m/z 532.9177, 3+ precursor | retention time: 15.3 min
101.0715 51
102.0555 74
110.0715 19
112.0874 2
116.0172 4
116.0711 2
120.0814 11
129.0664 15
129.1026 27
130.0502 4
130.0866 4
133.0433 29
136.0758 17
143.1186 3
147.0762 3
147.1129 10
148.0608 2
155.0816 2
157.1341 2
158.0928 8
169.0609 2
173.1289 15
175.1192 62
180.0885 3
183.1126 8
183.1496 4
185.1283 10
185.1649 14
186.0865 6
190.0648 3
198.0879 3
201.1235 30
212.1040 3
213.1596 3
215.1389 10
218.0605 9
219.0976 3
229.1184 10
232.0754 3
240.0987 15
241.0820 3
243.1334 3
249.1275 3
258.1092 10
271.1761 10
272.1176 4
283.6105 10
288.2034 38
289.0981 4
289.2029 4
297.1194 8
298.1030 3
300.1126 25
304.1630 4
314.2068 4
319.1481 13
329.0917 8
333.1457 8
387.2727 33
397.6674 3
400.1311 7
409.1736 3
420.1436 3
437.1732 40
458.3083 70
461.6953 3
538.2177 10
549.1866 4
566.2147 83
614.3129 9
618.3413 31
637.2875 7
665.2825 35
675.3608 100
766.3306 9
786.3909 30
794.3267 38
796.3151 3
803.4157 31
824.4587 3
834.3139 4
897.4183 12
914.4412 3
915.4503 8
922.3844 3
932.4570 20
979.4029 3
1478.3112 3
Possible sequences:
1. C(pyrocam)RHEVEQGC(cam)AVLR	75%
2. none of these	25%
Annotation: 101.0715 imm. Q, 102.0555 imm. E, 110.0715 imm. H, 112.0874 imm. R-NH3, 116.0172 a1+, 133.0433 imm. C(cam), 158.0928 y1-NH3+, 175.1192 y1+, 185.1649 int VL-CO, 186.0865 int QG, 190.0648 int GC(cam)-CO, 201.1235 int EV-CO, 213.1596 int VL, 218.0605 int GC(cam), 229.1184 int EV, 232.0754 int C(cam)A, 240.0987 int EQ-H2O, 258.1092 int EQ, 271.1761 y2-NH3+, 272.1176 a2+, 283.6105 b4++, 288.2034 y2+, 289.0981 int GC(cam)A, 300.1126 b2+, 333.1457 b5++, 387.2727 y3+, 397.6674 b6++, 409.1736 a3+, 420.1436 b3-NH3+, 437.1732 b3+, 458.3083 y4+, 461.6953 b7++, 538.2177 a4+, 549.1866 b4-NH3+, 566.2147 b4+, 618.3413 y5+, 637.2875 a5+, 665.2825 b5+, 675.3608 y6+, 766.3306 a6+, 786.3909 y7-NH3+, 794.3267 b6+, 803.4157 y7+, 922.3844 b7+, 932.4570 y8+, 979.4029 b8+

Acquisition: Sample species: Homo sapiens. Conditions of this sample: strain: HEK293T; material: cell lysate; genotype: transient expression of GFP-TLNRD1; treatment: GFP-TLNRD1 bait; medium: DMEM with 10% fetal bovine serum; extract: GFP-Trap pulldown. Proteins were cut into peptides with trypsin. Instrument used: Orbitrap Fusion Lumos. Fragmentation used: HCD.